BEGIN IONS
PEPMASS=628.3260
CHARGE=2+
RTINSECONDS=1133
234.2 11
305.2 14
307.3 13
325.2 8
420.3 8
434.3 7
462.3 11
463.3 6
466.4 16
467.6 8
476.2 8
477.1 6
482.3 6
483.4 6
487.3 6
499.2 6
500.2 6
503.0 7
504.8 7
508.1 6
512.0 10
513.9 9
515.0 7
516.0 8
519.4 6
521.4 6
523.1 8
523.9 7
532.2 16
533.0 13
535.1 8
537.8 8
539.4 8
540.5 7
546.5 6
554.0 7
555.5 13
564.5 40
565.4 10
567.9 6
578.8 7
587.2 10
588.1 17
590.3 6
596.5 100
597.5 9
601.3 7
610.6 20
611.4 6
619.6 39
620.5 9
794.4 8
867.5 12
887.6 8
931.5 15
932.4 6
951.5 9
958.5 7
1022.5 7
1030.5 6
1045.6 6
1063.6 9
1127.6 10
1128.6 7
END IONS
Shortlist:
1. KPVHQM[Oxidation]VDASK [0.99]
Monoisotopic mass: 1254.6391 Da
Bonds covered: 9 of 10
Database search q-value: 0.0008
Measured neutral mass: 1254.637 Da
Order not fixed by the main ion series: S10-K11
Ions assigned: y2 234.2 | y3 305.2 | b3-H2O 307.3 | b3 325.2 | y4 420.3 | a4 434.3 | b4 462.3 | y8²⁺ 466.4 | b9²⁺ 512.0 | y9²⁺ 516.0 | y5 519.4 | b10²⁺ or y10-H2O²⁺ 555.5 | y10²⁺ 564.5 | b5 590.3 | parent-H2O²⁺ 619.6 | y7 794.4 | y8 931.5 | y8 iso1 932.4 | b8 951.5 | b9 1022.5 | y9 1030.5 | y10 1127.6 | y10 iso1 1128.6

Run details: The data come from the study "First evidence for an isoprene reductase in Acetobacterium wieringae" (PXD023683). Recorded for this sample: organism: enrichment culture (Acetobacterium wieringae and Comamonas sp.); material: cells; medium: H2/bicarbonate minimal medium; treatment: isoprene; time: 10 days. Cleaved with trypsin. Instrument = Orbitrap Fusion Lumos; fragmentation = HCD. Fragment m/z values are accurate only to about 0.5.